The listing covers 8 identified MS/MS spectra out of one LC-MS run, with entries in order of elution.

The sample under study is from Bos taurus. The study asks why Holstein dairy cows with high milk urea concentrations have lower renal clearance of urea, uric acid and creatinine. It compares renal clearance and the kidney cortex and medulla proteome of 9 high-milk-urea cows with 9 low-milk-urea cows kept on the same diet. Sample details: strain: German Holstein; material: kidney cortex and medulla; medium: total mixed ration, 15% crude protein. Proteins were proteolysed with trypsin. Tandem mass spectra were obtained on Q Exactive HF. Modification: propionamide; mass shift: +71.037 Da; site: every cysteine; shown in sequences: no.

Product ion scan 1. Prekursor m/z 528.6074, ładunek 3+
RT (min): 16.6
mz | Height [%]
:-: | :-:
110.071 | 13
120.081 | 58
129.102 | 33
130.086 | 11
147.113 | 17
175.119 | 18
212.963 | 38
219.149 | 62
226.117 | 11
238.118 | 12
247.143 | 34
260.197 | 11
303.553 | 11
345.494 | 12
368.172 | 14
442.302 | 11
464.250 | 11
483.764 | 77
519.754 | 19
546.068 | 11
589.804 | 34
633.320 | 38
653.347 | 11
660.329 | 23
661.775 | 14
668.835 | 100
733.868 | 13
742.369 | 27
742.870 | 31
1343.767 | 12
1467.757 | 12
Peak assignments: 175.119 is y(1) +R | 483.764 is y(9)++ | 589.804 is y(11)++ +PD | 633.320 is y(12)++ +S | 668.835 is y(13)++ +A | 742.369 is y(14)++ +F | 247.143 is b(2) +VF | 660.329 is y(13)-NH3++ | 219.149 is a(2) | 110.071 is imm. H | 120.081 is imm. F | 742.870 is y(14)++ 13C
Peptide candidates:
- VFASPDHRPAAATSR with an M+1 precursor, probable, 90%
Modified residues: none; Matched intensity: 64%

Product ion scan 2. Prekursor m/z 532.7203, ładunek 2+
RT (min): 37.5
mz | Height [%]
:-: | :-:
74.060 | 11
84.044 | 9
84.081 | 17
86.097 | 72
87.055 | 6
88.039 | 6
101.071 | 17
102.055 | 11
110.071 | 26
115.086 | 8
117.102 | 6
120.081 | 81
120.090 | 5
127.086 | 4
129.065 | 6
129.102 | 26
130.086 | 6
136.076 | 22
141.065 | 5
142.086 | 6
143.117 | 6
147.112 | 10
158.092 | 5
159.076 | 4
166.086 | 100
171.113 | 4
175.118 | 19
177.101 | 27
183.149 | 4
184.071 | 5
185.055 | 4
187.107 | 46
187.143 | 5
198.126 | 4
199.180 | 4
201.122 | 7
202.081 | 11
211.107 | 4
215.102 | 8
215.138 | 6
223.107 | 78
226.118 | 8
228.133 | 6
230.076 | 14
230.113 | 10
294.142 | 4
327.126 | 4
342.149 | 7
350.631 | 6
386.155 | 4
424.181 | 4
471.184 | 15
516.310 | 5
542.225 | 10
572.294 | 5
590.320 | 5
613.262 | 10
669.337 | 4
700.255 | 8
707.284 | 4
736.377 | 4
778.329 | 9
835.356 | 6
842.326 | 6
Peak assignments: 166.086 is y(1) +F | 223.107 is y(2) +G | 294.142 is y(3) +A | 835.356 is y(8) | 230.076 is b(2) +ND | 327.126 is b(3) +P | 424.181 is b(4) +P | 700.255 is b(6) +M[Oxidation]E | 842.326 is b(8) +AA | 778.329 is b(8)-CH4SO | 87.055 is a(1) | 202.081 is a(2) | 471.184 is internal-PPM[Oxidation]E | 542.225 is internal-PPM[Oxidation]EA | 613.262 is internal-PPM[Oxidation]EAA | 84.044 is imm. E-H2O | 88.039 is imm. D | 102.055 is imm. E | 120.081 is imm. F
Peptide candidates:
- NDPPM[Oxidation]EAAGF, confident, 99%
Modified residues: oxidation on M5; Matched intensity: 45%

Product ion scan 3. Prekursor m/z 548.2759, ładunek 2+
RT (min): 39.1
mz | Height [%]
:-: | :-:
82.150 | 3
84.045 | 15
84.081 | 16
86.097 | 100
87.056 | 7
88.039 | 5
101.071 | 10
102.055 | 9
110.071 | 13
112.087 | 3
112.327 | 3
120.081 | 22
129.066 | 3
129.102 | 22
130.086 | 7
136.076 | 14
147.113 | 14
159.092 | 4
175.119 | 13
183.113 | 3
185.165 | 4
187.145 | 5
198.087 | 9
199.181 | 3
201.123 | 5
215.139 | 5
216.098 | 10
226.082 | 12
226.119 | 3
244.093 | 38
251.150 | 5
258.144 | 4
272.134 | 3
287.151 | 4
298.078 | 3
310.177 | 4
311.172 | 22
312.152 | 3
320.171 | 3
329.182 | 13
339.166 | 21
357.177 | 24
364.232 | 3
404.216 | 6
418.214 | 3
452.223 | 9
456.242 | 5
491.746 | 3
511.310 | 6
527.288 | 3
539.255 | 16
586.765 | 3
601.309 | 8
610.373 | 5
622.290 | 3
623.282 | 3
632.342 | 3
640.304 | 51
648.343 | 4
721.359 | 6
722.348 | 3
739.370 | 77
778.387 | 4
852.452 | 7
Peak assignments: 175.119 is y(1) +R | 452.223 is y(3) +YN | 539.255 is y(4) +S | 640.304 is y(5) +T | 739.370 is y(6) +V | 852.452 is y(7) +I | 244.093 is b(2) +[Formyl]-NT | 357.177 is b(3) +I | 456.242 is b(4) +V | 272.134 is y(2)-NH3 | 622.290 is y(5)-H2O | 623.282 is y(5)-NH3 | 721.359 is y(6)-H2O | 722.348 is y(6)-NH3 | 418.214 is y(7)-NH3++ | 226.082 is b(2)-H2O | 339.166 is b(3)-H2O | 216.098 is a(2) | 329.182 is a(3) | 183.113 is internal-VT-H2O | 187.145 is internal-TI-CO | 201.123 is internal-VT | 215.139 is internal-TI | 86.097 is imm. L/I | 87.056 is imm. N | 112.087 is imm. R-NH3 | 136.076 is imm. Y
Peptide candidates:
- [Formyl]-NTIVTSYNR, probable, 85%
Modified residues: formylation on the N-terminus; Matched intensity: 64%

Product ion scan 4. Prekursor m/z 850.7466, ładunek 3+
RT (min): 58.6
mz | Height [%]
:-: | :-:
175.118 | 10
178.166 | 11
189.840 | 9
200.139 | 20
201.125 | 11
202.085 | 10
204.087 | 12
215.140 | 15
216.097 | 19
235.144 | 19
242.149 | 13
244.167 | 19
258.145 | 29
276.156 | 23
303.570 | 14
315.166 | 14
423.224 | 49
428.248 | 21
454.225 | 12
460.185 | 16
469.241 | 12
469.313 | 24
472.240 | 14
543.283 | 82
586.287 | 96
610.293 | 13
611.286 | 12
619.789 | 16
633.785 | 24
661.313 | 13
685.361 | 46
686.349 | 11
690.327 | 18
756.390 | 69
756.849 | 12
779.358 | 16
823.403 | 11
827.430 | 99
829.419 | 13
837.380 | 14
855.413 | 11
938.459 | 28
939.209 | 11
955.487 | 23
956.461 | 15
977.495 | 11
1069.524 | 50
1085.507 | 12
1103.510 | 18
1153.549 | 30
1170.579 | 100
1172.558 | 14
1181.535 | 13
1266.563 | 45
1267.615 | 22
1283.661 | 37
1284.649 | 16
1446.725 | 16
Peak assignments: 276.156 is y(2) +EK | 423.224 is y(3) +F | 586.287 is y(4) +Y | 685.361 is y(5) +V | 756.390 is y(6) +A | 827.430 is y(7) +A | 955.487 is y(8) +Q | 1069.524 is y(9) +N | 1170.579 is y(10) +T | 1283.661 is y(11) +I | 1446.725 is y(12) +Y | 200.139 is b(2) +AK | 315.166 is b(3) +D | 428.248 is b(4) +L | 543.283 is b(5) +D | 855.413 is b(8) +PTN | 1103.510 is b(10) +M[Oxidation]T | 1266.563 is b(11) +Y | 633.785 is b(11)++ | 690.327 is b(12)++ +I | 258.145 is y(2)-H2O | 938.459 is y(8)-NH3 | 469.241 is y(8)-H2O++ | 1153.549 is y(10)-NH3 | 1085.507 is b(10)-H2O | 215.140 is internal-IT | 216.097 is internal-TN | 242.149 is internal-AAV | 460.185 is internal-PTNM[Oxidation] | 472.240 is internal-KDLD
Peptide candidates:
- AKDLDPTNM[Oxidation]TYITNQAAVYFEK with an M+1 precursor, confident, 99%
Modified residues: oxidation on M9; Matched intensity: 73%

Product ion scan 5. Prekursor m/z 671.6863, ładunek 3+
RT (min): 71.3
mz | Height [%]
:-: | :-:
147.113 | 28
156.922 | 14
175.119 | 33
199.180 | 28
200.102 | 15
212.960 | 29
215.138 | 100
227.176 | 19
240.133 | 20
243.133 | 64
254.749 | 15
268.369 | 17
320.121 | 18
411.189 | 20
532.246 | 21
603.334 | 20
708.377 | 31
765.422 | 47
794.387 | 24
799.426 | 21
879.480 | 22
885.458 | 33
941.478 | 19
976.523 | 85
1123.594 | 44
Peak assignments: 147.113 is y(1) +K | 603.334 is y(5) | 879.480 is y(7) +YL | 976.523 is y(8) +P | 1123.594 is y(9) +F | 799.426 is y(13)++ | 885.458 is y(15)++ +GD | 243.133 is b(2) +LE | 215.138 is a(2) | 200.102 is internal-AQ | 320.121 is internal-GDF
Peptide candidates:
- LEGDFAQKFPYLEEVVK with an M+1 precursor, probable, 90%
Modified residues: none; Matched intensity: 57%

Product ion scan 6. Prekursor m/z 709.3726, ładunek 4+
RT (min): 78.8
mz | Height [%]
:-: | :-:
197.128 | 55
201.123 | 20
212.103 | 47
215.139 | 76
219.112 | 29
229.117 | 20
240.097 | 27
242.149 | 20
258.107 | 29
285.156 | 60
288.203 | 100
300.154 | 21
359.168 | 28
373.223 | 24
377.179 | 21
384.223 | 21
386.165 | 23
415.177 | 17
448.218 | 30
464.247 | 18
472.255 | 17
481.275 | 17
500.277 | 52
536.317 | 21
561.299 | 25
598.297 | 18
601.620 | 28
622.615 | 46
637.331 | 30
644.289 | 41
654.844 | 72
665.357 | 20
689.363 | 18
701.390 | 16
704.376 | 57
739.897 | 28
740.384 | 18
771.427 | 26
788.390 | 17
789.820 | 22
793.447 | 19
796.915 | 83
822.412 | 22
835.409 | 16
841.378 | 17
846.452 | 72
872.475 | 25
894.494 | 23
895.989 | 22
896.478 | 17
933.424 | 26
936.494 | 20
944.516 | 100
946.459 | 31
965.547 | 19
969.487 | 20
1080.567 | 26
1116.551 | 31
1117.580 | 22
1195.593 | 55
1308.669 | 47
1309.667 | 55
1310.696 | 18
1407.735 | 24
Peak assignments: 536.317 is y(4) | 665.357 is y(5) +E | 793.447 is y(6) +K | 894.494 is y(7) +T | 965.547 is y(8) +A | 1080.567 is y(9) +D | 1195.593 is y(10) +D | 598.297 is y(10)++ | 1308.669 is y(11) +I | 654.844 is y(11)++ | 1407.735 is y(12) +V | 704.376 is y(12)++ | 739.897 is y(13)++ +A | 796.915 is y(14)++ +N | 846.452 is y(15)++ +V | 895.989 is y(16)++ +V | 944.516 is y(17)++ +P | 377.179 is b(4) | 448.218 is b(5) +A | 561.299 is b(6) +L | 689.363 is b(7) +Q | 946.459 is b(9) +EQ | 788.390 is y(14)-NH3++ | 212.103 is b(3)-H2O | 359.168 is b(4)-H2O | 197.128 is internal-PV | 201.123 is internal-ID-CO | 219.112 is internal-AF | 229.117 is internal-ID | 240.097 is internal-QE-H2O | 242.149 is internal-LQ | 258.107 is internal-QE | 285.156 is internal-VNA | 384.223 is internal-VVNA | 386.165 is internal-QEQ | 481.275 is internal-PVVNA | 1309.667 is y(11) 13C
Peptide candidates:
- ASAFALQEQPVVNAVIDDATKEVVYR with an M+1 precursor, confident, 99%
Modified residues: none; Matched intensity: 62%

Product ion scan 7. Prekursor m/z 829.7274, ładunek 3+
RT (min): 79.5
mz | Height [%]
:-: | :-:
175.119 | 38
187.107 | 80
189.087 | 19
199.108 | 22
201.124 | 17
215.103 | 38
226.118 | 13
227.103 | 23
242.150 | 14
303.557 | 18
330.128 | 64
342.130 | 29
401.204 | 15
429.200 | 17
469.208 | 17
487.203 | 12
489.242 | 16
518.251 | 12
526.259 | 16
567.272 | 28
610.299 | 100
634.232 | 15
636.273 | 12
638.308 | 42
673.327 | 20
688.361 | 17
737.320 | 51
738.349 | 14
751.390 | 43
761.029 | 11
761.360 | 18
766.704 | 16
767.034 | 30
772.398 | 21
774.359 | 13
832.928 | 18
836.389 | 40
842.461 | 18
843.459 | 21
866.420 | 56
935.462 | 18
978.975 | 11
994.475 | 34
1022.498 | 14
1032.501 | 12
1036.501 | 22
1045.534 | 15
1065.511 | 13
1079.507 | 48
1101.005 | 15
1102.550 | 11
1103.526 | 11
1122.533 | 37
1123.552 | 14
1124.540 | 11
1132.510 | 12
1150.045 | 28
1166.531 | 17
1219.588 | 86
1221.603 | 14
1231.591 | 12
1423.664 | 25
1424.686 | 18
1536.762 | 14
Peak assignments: 175.119 is y(1) +R | 567.272 is y(4) +NMF | 638.308 is y(5) +A | 751.390 is y(6) +L | 866.420 is y(7) +D | 994.475 is y(8) +Q | 1065.511 is y(9) +A | 1122.533 is y(10) +G | 1219.588 is y(11) +P | 610.299 is y(11)++ | 1423.664 is y(13) +GF | 1536.762 is y(14) +L | 832.928 is y(15)++ +K | 978.975 is y(17)++ +YE | 1036.501 is y(18)++ +D | 1101.005 is y(19)++ +E | 766.704 is y(20)+++ +P | 189.087 is b(2) +TS | 226.118 is internal-PGA | 342.130 is internal-PED | 634.232 is internal-PEDYE | 767.034 is y(20)+++ 13C
Peptide candidates:
- TSPEDYEKLGFPGAQDLANMFR with an M+1 precursor, confident, 99%
Modified residues: none; Matched intensity: 44%

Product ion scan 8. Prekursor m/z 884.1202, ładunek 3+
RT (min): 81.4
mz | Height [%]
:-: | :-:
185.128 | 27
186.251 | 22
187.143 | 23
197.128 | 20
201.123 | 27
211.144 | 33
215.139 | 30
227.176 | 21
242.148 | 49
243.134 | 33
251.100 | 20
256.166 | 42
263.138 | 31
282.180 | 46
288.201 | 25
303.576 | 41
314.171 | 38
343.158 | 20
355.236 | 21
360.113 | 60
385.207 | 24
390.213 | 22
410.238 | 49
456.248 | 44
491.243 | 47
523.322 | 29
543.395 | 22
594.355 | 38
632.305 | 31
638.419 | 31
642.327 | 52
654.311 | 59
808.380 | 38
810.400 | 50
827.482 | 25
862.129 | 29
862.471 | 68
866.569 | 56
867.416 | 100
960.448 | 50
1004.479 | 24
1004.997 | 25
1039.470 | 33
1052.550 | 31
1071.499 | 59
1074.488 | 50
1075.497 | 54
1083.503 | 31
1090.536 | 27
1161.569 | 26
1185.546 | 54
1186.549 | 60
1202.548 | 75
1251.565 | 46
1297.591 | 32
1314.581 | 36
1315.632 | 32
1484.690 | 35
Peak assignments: 491.243 is y(4) | 654.311 is y(5) +Y | 867.416 is y(8) +GGV | 1071.499 is y(10) +GF | 1185.546 is y(11) +N | 1314.581 is y(12) +E | 1484.690 is y(14) +AV | 256.166 is b(3) +AAL | 385.207 is b(4) +E | 456.248 is b(5) +A | 642.327 is b(6) +W | 810.400 is b(8) +PA | 1297.591 is y(12)-NH3 | 282.180 is internal-PAL | 314.171 is internal-ALE | 343.158 is internal-VEN | 410.238 is internal-PALQ | 523.322 is internal-PALQI | 594.355 is internal-PALQIA | 1186.549 is y(11) 13C
Peptide candidates:
- AALEAWPALQIAVENGFGGVYSQEK with an M+2 precursor, confident, 98%
Modified residues: none; Matched intensity: 41%